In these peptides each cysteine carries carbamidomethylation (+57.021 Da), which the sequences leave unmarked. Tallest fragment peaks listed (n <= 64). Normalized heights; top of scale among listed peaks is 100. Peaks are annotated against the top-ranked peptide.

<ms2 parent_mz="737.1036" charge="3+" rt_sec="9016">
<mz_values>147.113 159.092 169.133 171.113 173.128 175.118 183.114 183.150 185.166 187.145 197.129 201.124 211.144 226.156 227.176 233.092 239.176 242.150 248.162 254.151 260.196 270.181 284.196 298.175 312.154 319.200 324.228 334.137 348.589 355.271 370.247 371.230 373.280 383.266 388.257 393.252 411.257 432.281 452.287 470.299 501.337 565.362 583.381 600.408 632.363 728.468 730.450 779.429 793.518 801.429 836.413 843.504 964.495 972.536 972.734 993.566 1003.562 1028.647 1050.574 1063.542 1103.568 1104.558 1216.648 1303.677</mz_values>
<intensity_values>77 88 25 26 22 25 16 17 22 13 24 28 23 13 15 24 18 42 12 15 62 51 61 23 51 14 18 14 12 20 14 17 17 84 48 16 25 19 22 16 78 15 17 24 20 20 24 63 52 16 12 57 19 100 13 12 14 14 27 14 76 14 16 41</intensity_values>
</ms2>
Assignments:
y1	147.11
y2	260.20
y3	388.26
y4	501.34
y5	600.41
y6	728.47
y8	972.54
y9	1103.57
y10	1216.65
y11	1303.68
b2	171.11
b3	284.20
b4	383.27
b6	583.38
b8	793.52
y3-H2O	370.25
y3-NH3	371.23
a4	355.27
IS-CO internal	173.13
IS-H2O internal	183.11
PL-CO internal	183.15
IS internal	201.12
PL internal	211.14
LI internal	227.18
LQ internal	242.15
GLV internal	270.18
ISP internal	298.18
PLI internal	324.23
ISPL internal	411.26
Best match: IGLVISPLISLMEDQVLQLK
Match confidence: very high
Chemical formula: C101H177N23O29S
Error: +3.9 ppm
Share of listed intensity explained: 58%
Backbone bonds with an ion: 15 of 19
From protein: Bifunctional 3'-5' exonuclease/ATP-dependent helicase WRN (WRN, Q14191)
Protein positions: 591-610
Taxon: Homo sapiens
Neutral mass: 2208.289 Da

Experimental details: Derived from Homo sapiens. Enzymatic digestion was performed using trypsin. For these measurements the instrument was Q Exactive HF.